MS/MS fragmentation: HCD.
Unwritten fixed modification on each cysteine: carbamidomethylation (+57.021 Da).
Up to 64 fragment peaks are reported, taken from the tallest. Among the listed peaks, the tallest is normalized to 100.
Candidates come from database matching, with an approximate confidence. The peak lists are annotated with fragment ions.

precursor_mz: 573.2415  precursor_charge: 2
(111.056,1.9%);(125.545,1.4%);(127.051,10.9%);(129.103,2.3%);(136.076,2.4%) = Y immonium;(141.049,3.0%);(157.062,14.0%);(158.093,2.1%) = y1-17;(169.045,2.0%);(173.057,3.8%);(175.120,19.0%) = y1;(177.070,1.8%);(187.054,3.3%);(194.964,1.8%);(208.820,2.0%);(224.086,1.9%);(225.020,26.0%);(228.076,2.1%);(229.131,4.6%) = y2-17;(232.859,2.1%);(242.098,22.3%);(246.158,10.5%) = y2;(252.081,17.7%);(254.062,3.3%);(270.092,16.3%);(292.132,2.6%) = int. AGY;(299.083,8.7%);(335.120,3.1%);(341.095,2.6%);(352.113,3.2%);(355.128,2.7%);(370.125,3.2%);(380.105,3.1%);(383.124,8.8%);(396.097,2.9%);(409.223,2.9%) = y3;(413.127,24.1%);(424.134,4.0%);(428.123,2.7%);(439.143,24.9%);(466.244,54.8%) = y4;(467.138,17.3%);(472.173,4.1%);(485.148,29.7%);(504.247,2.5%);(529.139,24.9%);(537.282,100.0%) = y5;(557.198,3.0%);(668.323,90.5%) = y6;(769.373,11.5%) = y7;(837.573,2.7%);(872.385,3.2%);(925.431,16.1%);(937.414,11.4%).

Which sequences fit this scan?
DTCTMAGYAR
Confidence in the match: 99%

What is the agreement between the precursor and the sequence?
The calculated value is m/z 573.2393, and the resulting error is +3.8 ppm.

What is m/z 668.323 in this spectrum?
m/z 668.323 is y6: the last 6 residues (MAGYAR), charge 1+.

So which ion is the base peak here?
The peak at m/z 537.282 belongs to y5, i.e. the last 5 residues (AGYAR), charge 1+.